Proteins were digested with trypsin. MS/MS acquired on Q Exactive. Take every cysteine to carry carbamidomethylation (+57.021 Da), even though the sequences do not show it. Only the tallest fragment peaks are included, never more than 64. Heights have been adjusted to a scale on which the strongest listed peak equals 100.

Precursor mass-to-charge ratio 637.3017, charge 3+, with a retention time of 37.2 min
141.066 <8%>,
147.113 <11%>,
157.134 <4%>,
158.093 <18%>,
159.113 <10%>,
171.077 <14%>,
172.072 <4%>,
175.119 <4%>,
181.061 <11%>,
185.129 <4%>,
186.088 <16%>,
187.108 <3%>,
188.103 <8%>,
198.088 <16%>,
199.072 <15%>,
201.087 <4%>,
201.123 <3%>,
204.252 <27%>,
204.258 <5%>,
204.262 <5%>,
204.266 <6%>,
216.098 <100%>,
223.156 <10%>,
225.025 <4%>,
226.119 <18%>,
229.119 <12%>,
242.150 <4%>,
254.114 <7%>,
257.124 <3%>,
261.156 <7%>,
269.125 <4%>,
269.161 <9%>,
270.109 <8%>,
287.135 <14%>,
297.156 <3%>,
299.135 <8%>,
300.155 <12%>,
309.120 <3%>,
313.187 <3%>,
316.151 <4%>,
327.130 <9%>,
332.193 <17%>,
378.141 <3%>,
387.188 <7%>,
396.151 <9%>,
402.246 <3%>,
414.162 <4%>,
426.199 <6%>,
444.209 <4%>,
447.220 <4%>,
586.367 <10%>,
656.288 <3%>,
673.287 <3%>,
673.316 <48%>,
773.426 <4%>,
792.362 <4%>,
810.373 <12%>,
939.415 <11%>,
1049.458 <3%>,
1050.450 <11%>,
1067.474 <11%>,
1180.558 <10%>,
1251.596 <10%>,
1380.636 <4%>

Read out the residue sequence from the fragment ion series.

The precursor's neutral mass is 1908.883 Da, given m/z 637.3017 and charge 3+.

We read the y series from the C-terminus, starting from water plus a proton (19.018):
y1 147.113: +128.095 = K
y2 261.156: +114.043 = N
y3 332.193: +71.037 = A
y4 447.220: +115.027 = D
y6 673.316: +226.096 = a gap consistent with E + P
y7 810.373: +137.057 = H
y8 939.415: +129.042 = E
y9 1067.474: +128.059 = Q
y10 1180.558: +113.084 = L/I
y11 1251.596: +71.038 = A
y12 1380.636: +129.040 = E
From: last y ion; to: whole peptide (MH+); difference: 529.25 = an unread stretch

The b series goes from the N-terminus, and its starting value is a proton (1.007):
b2 216.098: +215.091 = a gap consistent with N + T, or Q + S
b3 287.135: +71.037 = A

The complement of y 1380.636 lies 243.13 from b 287.135: a gap consistent with D + K, or R + S

Sequence with mass gaps: [gap 215.091]A[gap 243.13]EALQEH[gap 226.096]DANK. Leu and Ile weigh the same, so both are written L.

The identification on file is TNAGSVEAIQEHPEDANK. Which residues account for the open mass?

TN weighs 215.091, for the gap of 215.091.
GSV weighs 243.122, for the gap of 243.13.
PE weighs 226.095, for the gap of 226.096.
Calculated mass 1908.881 Da; observed 1908.883 Da.

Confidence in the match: 99%
Interpreted peaks:
147.11,y1
157.13,int(AI-28)
158.09,int(NA-28)
159.11,int(SV-28)
185.13,int(AI)
186.09,int(NA)
187.11,int(SV)
188.10,a2
198.09,b2-18
199.07,b2-17
201.09,int(EA)
201.12,int(VE-28)
216.10,b2
229.12,int(VE)
242.15,int(IQ)
261.16,y2
269.13,b3-18
270.11,b3-17
287.14,b3
300.16,int(VEA)
313.19,int(AIQ)
316.15,int(SVE)
327.13,b4-17
332.19,y3
387.19,int(SVEA)
414.16,b5-17
447.22,y4
656.29,y6-17
673.32,y6
792.36,y7-18
810.37,y7
939.42,y8
1049.46,y9-18
1050.45,y9-17
1067.47,y9
1180.56,y10
1251.60,y11
1380.64,y12